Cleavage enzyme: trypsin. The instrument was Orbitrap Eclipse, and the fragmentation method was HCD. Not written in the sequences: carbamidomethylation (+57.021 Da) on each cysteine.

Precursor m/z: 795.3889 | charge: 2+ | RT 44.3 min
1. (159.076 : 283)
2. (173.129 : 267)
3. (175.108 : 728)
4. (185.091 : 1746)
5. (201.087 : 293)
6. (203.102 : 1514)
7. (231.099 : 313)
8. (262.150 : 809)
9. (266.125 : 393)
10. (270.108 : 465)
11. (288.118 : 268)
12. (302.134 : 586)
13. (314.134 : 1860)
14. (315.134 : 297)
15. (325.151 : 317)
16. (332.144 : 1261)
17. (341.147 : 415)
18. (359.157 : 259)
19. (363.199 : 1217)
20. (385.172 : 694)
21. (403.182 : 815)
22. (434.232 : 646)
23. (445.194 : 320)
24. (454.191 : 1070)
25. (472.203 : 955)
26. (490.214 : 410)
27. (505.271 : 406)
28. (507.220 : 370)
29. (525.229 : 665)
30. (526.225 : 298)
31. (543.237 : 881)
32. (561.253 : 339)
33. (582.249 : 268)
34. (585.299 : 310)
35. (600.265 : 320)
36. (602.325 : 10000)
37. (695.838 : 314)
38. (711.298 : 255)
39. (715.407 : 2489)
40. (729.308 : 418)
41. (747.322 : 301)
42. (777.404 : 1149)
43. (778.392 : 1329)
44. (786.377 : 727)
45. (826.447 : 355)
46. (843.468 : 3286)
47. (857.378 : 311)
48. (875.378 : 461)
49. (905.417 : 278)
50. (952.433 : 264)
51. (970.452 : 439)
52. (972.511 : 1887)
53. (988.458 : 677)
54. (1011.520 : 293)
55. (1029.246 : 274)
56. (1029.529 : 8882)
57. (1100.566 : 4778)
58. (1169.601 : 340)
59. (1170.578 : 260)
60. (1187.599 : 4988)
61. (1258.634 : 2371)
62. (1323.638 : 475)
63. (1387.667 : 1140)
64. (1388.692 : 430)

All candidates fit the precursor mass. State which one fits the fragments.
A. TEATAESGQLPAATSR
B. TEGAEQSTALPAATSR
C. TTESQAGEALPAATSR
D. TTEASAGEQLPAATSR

Candidate D. In terms of matched b and y ions, the counts are 14 for A, 11 for B, 13 for C and 21 for D.

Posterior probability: 99%
Marked peaks: 159.076 = int(AS); 175.108 = a2; 185.091 = b2-H2O; 201.087 = int(EA); 203.102 = b2; 231.099 = int(TE); 262.150 = y2; 270.108 = int(EAS-H2O); 288.118 = int(EAS); 302.134 = int(TEA); 314.134 = b3-H2O; 332.144 = b3; 359.157 = int(EASA); 363.199 = y3; 385.172 = b4-H2O; 403.182 = b4; 434.232 = y4; 472.203 = b5-H2O; 490.214 = b5; 505.271 = y5; 543.237 = b6-H2O; 561.253 = b6; 585.299 = y6-NH3; 600.265 = b7-H2O; 602.325 = y6; 715.407 = y7; 729.308 = b8-H2O; 747.322 = b8; 786.377 = prec-H2O²⁺; 826.447 = y8-NH3; 843.468 = y8; 875.378 = b9; 970.452 = b10-H2O; 972.511 = y9; 988.458 = b10; 1011.520 = y10-H2O; 1029.529 = y10; 1100.566 = y11; 1170.578 = y12-NH3; 1187.599 = y12; 1258.634 = y13; 1387.667 = y14